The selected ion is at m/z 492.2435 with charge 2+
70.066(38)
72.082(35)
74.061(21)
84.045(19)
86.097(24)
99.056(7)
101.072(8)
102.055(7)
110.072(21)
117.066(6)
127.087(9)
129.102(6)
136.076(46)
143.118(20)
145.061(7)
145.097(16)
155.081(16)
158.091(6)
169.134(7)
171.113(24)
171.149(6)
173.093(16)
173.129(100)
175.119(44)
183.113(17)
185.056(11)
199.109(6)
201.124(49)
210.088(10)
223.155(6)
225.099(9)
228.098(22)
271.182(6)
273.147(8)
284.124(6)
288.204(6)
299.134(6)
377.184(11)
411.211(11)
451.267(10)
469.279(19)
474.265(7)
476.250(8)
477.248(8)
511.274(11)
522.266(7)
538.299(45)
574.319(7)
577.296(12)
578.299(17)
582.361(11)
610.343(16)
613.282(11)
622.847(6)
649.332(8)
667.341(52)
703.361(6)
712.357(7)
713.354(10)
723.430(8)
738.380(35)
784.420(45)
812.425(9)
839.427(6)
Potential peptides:
1. GSTAESYLR (99%)
Modifications: none
Formula: C41H66N12O16
Calculated mass: 982.4720 Da
Precursor mass error: +0.5 ppm
Share of listed intensity explained: 36%
Bonds covered: 7 of 8
From protein: ABC transport system glutamine-binding protein (FRAAL3079, Q0RL82)
Location: 270-278
Protein's organism: Frankia alni
Residues the ladder does not order: G1-S2
Explained peaks: 175.119 -> y1; 288.204 -> y2; 451.267 -> y3; 538.299 -> y4; 667.341 -> y5; 738.380 -> y6; 839.427 -> y7; 145.061 -> b2; 158.091 -> y1-NH3; 649.332 -> y5-H2O; 411.211 -> y7-H2O++; 228.098 -> b3-H2O; 299.134 -> b4-H2O; 117.066 -> a2; 74.061 -> immonium T; 84.045 -> immonium E-H2O; 86.097 -> immonium L/I; 102.055 -> immonium E; 136.076 -> immonium Y

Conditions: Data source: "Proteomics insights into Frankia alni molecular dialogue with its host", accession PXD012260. Organism of origin: Frankia alni ACN14a. Sample details: strain: ACN14a. The protease here was trypsin. Note that the instrument was Q Exactive.